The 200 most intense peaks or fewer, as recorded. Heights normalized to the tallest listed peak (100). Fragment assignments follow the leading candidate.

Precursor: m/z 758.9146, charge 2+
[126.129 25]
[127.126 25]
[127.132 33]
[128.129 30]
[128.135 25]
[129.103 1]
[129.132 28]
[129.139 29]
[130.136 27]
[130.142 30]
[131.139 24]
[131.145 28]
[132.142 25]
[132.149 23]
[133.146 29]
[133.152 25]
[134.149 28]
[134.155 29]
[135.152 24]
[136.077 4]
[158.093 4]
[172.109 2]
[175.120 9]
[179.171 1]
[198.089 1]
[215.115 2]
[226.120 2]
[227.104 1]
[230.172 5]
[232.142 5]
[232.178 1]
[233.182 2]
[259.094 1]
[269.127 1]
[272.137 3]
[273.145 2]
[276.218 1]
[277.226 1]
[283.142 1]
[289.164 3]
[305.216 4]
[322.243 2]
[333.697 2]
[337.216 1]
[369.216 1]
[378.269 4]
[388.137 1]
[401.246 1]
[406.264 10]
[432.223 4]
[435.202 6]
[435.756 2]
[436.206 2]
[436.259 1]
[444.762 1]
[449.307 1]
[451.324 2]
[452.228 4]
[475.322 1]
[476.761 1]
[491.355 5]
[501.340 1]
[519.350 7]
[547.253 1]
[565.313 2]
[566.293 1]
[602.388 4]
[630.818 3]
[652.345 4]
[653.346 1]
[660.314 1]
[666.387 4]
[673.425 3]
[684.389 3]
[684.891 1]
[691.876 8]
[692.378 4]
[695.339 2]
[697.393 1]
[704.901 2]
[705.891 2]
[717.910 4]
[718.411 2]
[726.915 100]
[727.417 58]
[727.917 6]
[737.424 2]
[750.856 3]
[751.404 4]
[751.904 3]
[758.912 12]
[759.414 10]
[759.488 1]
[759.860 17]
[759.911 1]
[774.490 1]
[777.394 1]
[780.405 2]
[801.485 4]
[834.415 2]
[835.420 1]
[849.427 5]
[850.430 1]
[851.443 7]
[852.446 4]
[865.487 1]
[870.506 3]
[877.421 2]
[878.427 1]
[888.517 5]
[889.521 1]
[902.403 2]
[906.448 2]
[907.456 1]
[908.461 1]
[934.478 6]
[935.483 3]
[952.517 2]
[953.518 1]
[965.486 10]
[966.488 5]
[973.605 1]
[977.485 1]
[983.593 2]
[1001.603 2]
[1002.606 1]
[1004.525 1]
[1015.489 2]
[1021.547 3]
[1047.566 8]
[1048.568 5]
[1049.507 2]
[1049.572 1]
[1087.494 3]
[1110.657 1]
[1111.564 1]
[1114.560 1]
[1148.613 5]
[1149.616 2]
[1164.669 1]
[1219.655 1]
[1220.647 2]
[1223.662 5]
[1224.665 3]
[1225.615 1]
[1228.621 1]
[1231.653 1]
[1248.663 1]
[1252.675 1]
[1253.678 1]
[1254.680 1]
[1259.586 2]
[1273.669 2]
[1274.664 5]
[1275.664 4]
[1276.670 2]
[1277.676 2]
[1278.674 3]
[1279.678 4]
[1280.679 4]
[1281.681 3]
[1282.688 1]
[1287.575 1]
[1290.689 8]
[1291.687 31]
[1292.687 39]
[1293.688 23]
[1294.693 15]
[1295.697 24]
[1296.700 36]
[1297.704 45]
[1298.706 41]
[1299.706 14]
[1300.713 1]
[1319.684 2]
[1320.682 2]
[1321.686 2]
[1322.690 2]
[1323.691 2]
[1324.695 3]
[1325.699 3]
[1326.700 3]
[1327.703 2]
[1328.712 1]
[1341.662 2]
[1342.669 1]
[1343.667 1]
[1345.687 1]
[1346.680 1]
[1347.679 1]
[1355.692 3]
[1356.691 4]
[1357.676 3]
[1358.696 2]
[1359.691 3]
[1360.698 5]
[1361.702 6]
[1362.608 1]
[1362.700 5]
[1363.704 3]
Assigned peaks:
- y1 +R, 175.120
- y2 +G, 232.142
- y3 +G, 289.164
- y4 +Y, 452.228
- y5 +I, 565.313
- y6 +S, 652.345
- y7 +Q, 780.405
- y8 +A, 851.443
- y10 +LM[+15.9949], 1111.564
- b1 +[+304.2071]-T, 406.264
- b2 +L, 519.350
- b3 +M[+15.9949], 666.387
- b4 +A, 737.424
- b5 +Q, 865.487
- b6 +S, 952.517
- y1-NH3, 158.093
- y2-NH3, 215.115
- y3-NH3, 272.137
- y4-NH3, 435.202
- y8-NH3, 834.415
- y9-CH4SO, 934.478
- y10-CH4SO, 1047.566
- b2-H2O, 501.340
- b3-CH4SO, 602.388
- b4-CH4SO, 673.425
- b5-CH4SO, 801.485
- b6-CH4SO, 888.517
- b7-CH4SO, 1001.603
- b8-CH4SO, 1164.669
- b10-H2O, 1324.695
- a1, 378.269
- a2, 491.355
- precursor-CH4SO++, 726.915
- precursor++, 758.912
- immonium Y, 136.077
- intact tag, 305.216
- reporter ion, 126.129
- reporter ion, 127.126
- reporter ion, 127.132
- reporter ion, 128.129
- reporter ion, 128.135
- reporter ion, 129.132
- reporter ion, 129.139
- reporter ion, 130.136
- reporter ion, 130.142
- reporter ion, 131.139
- reporter ion, 131.145
- reporter ion, 132.142
- reporter ion, 132.149
- reporter ion, 133.146
- reporter ion, 133.152
- reporter ion, 134.149
- reporter ion, 134.155
- reporter ion, 135.152
- y4-NH3 M+1, 436.206
- y6 M+1, 653.346
- precursor-CH4SO++ M+1, 727.417
- precursor-CH4SO++ M+2, 727.917
- precursor++ M+1, 759.414
- precursor++ M+2, 759.911
- y8-NH3 M+1, 835.420
- y8 M+1, 852.446
- b6-CH4SO M+1, 889.521
- y9-CH4SO M+1, 935.483
- b6 M+1, 953.518
- b7-CH4SO M+1, 1002.606
- y10-CH4SO M+1, 1048.568
- y10-CH4SO M+2, 1049.572
- b10-H2O M+1, 1325.699
- b10-H2O M+2, 1326.700
- b10-H2O M+3, 1327.703
Candidates:
- [+304.2071]-TLM[+15.9949]AQSIYGGR	0.99
Elemental formula: C59[13C]7H110N16[15N]2O20S | Monoisotopic mass: 1515.8040 Da | Error: +7.0 ppm | Share of listed intensity explained: 61% | Backbone bonds with an ion: 10 of 10 | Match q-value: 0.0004 | From protein: Cytoplasmic dynein 1 heavy chain 1 (Dync1h1, Q9JHU4) | Measured neutral mass: 1515.815 Da

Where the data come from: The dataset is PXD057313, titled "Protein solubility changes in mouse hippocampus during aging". In terms of species, the sample is from Mus musculus. Sample conditions: run type: fraction series; material: hippocampus; fraction: 7. Proteins were proteolysed with trypsin. For these measurements the instrument was Orbitrap Exploris 480 and fragmentation was done by HCD.